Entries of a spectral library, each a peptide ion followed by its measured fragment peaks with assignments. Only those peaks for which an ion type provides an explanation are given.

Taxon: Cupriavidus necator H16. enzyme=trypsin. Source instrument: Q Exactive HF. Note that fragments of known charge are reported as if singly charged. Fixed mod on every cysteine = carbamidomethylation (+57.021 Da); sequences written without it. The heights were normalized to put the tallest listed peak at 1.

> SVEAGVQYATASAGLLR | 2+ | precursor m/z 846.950
    (101.071, 0.12) Imm-Q
    (159.113, 1.00) a2
    (175.119, 0.30) y1
    (187.108, 0.77) b2
    (258.109, 0.13) internal-EAG
    (288.156, 0.09) a3
    (316.150, 0.25) b3
    (357.175, 0.11) internal-VEAG
    (426.199, 0.26) b5-18
    (444.209, 0.14) b5
    (616.379, 0.24) y6
    (687.416, 0.15) y7
    (788.463, 0.22) y8
    (859.494, 0.50) y9
    (1022.561, 0.62) y10
    (1133.587, 0.12) y11-17
    (1150.622, 0.78) y11
    (1306.709, 0.37) y13
Chance of being right: 0.99